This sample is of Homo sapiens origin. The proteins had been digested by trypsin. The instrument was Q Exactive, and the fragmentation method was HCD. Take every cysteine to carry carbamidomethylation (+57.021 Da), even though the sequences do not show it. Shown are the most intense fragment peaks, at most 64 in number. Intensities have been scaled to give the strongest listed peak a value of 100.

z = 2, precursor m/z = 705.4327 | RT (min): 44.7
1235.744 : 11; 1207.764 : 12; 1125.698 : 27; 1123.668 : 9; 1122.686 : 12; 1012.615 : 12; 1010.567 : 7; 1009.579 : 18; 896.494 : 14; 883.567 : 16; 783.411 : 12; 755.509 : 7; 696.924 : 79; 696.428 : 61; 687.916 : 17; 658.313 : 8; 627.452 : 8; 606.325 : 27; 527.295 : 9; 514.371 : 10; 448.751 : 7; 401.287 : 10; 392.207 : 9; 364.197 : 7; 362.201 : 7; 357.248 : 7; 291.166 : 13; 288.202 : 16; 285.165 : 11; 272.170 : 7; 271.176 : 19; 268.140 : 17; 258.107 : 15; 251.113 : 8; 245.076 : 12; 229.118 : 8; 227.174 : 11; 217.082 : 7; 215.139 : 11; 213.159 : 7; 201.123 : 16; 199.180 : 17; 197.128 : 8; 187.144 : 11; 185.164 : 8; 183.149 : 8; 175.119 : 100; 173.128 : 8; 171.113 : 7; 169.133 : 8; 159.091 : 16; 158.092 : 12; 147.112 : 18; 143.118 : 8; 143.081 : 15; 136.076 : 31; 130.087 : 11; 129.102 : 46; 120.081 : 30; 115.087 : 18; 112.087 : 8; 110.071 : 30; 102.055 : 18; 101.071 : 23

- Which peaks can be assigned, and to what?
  {"175.119": "y1", "288.202": "y2", "401.287": "y3", "514.371": "y4", "627.452": "y5", "755.509": "y6", "883.567": "y7", "1012.615": "y8", "1125.698": "y9", "285.165": "b2", "527.295": "b4", "783.411": "b6", "392.207": "b6 2+", "896.494": "b7", "448.751": "b7 2+", "1009.579": "b8", "1235.744": "b10", "158.092": "y1-NH3", "271.176": "y2-NH3", "268.140": "b2-NH3", "101.071": "a1", "696.428": "precursor-H2O 2+", "696.924": "precursor-NH3 2+", "199.180": "int LL-CO", "227.174": "int LL", "258.107": "int EQ", "102.055": "Imm-E", "112.087": "Imm-R-NH3"}

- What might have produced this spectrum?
  QRLEQQLLILR (confident)

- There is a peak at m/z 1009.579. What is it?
  m/z 1009.579 is assigned as b8, that is, the first 8 residues (QRLEQQLL), charge 1+.

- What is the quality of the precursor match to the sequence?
  Error in ppm: -0.4 (calculated m/z 705.4330).